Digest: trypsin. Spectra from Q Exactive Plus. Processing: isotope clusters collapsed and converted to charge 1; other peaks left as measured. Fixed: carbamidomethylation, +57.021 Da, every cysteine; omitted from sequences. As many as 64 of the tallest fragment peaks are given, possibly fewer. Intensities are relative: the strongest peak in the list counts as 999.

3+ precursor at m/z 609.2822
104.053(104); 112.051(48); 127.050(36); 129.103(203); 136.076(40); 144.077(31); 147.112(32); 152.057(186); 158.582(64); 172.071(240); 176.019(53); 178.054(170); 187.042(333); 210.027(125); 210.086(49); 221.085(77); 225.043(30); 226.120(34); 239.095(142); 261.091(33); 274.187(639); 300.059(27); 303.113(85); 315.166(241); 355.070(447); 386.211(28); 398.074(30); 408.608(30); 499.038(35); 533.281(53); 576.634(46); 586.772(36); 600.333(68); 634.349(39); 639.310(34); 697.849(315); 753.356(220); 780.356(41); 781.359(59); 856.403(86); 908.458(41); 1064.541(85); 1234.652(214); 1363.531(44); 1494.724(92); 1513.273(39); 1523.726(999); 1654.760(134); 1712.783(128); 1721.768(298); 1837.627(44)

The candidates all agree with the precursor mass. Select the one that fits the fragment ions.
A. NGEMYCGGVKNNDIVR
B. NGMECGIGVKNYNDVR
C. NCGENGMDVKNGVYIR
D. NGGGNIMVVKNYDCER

Option B, NGMECGIGVKNYNDVR.

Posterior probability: 0.99
Assigned peaks:
M immonium 104.053
Y immonium 136.076
a2 144.077
b2 172.071
internal ME 261.091
y2 274.187
b3 303.113
y12++ 697.849
y13-H2O++ 753.356
y6 780.356
y15++ 856.403
y7 908.458
y9 1064.541
y11 1234.652
y13 1523.726
y14 1654.760